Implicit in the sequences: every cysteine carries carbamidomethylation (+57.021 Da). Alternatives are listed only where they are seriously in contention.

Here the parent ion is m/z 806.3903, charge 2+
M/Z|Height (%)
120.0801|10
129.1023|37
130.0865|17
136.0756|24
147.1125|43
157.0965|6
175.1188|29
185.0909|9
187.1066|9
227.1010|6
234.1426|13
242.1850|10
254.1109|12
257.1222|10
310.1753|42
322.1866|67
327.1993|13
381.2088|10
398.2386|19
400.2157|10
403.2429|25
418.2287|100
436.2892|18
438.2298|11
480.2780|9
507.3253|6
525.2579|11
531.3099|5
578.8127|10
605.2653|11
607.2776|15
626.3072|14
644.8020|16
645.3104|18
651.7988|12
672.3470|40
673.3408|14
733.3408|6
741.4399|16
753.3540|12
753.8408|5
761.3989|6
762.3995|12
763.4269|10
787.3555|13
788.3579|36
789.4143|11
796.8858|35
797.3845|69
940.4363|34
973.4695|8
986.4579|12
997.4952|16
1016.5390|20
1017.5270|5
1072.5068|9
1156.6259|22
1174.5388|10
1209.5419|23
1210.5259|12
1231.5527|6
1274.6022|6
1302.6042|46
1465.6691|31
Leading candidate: VFRPGDANETSGAYK (99%)
Elemental formula: C70H106N20O24; Calculated mass: 1610.7689 Da; Error: -1.8 ppm; Matched intensity: 46%; Bond coverage: 8 of 14
Marked peaks: precursor-H2O++ = 797.3845, b13 = 1302.6042, y1 = 147.1125, y2 = 310.1753, b6 = 672.3470, y1-H2O = 129.1023, y9 = 940.4363, b14 = 1465.6691, b3 = 403.2429, imm. Y = 136.0756, y12 = 1209.5419, y1-NH3 = 130.0865, b12-H2O++ = 607.2776, y6 = 626.3072, b9 = 986.4579, b13++ = 651.7988, y4 = 438.2298, y12++ = 605.2653, y5 = 525.2579, b11 = 1174.5388, y3 = 381.2088, imm. F = 120.0801, a13 = 1274.6022, b14++ = 733.3408, b12 = 1231.5527

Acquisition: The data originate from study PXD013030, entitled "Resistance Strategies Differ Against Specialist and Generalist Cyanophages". Sample conditions: organism: Synechococcus; treatment: cyanophage infection. enzyme=trypsin. The instrument in this experiment was Q Exactive; ions were fragmented by HCD.